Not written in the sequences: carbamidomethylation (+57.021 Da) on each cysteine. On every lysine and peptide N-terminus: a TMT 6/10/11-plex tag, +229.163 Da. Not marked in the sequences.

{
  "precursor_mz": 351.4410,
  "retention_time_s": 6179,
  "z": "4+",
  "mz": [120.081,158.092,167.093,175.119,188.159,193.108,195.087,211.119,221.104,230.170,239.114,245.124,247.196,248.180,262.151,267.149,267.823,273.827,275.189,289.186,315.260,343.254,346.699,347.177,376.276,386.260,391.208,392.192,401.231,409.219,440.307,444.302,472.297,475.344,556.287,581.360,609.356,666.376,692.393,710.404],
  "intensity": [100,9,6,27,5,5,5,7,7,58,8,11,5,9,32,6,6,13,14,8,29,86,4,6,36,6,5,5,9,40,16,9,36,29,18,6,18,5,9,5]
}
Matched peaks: y(1) = 175.119, y(2) = 262.151, y(3) = 409.219, y(4) = 556.287, y(5) 2+ = 347.177, b(1) = 343.254, b(2) = 472.297, b(3) = 609.356, b(4) = 710.404, y(1)-NH3 = 158.092, y(2)-NH3 = 245.124, y(3)-H2O = 391.208, y(3)-NH3 = 392.192, b(4)-H2O = 692.393, b(4)-H2O 2+ = 346.699, a(1) = 315.260, a(2) = 444.302, a(3) = 581.360, int(HT-CO) = 211.119, int(HT-H2O) = 221.104, int(HT) = 239.114, Imm-F = 120.081, whole tag = 230.170
Likeliest peptide: LEHTHFFSR, 99%
Formula: C62[13C]4H96N17[15N]O16
Theoretical neutral mass: 1401.7356 Da
Mass error: -0.5 ppm
Intensity explained: 75%
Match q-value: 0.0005
Protein match: Ester hydrolase C11orf54 (C11orf54, Q9H0W9)
Protein's organism: Homo sapiens
Order not fixed by the main ion series: none

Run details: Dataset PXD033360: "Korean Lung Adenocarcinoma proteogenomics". This sample is of Homo sapiens origin. Recorded for this sample: material: lung tissue; clinical group: never-smoker lung adenocarcinoma without EGFR or ALK alteration; extract: tryptic peptides, high-pH reversed-phase fraction, global proteome; fraction: 23. Digest: trypsin. Spectra were recorded on Q Exactive using HCD fragmentation.